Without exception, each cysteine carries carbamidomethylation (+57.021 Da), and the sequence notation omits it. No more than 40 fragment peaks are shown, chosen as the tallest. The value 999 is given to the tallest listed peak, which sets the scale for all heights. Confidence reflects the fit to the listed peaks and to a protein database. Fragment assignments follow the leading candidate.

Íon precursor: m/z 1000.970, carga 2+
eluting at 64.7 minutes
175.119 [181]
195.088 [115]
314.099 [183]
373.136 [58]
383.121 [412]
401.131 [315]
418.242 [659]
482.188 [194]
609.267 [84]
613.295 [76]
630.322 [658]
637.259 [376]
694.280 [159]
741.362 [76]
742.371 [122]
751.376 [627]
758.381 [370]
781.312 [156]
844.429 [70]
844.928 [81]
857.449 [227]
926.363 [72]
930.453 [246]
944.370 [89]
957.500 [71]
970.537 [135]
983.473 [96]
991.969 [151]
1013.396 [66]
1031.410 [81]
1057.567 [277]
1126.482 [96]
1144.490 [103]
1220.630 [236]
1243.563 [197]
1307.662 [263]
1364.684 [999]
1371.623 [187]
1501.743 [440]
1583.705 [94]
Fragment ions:
y1 175.119
y4 418.242
y6 630.322
y7 758.381
y8 857.449
y9 970.537
y10 1057.567
y11 1220.630
y12 1307.662
y13 1364.684
y14 1501.743
y14 2+ 751.376
y16 2+ 844.429
y18 2+ 930.453
b3 314.099
b4 401.131
b6 637.259
b7 694.280
b8 781.312
b9 944.370
b10 1031.410
b11 1144.490
b12 1243.563
b13 1371.623
b15 1583.705
y6-NH3 613.295
y7-NH3 741.362
y14-H2O 2+ 742.371
b4-H2O 383.121
b5-H2O 482.188
b9-H2O 926.363
b10-H2O 1013.396
b11-H2O 1126.482
a4 373.136
a6 609.267
p-H2O 2+ 991.969
internal HG 195.088
y16 2+ isotope 844.928
Best hit: (+26.02)-DGDSVHGSYSLVQPDGSVR
Estimated confidence: favoured, 80%
Other candidates: other [outside chance, 20%]

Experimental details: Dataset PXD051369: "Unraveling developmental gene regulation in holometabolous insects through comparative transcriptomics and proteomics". The sample is from Bombyx mori. The sample: material: whole animal; time: pupa, day 3 post-pupation; stage: pupa. Enzyme used for proteolysis: trypsin. The spectra come from Orbitrap Exploris 480, and fragmentation was by HCD.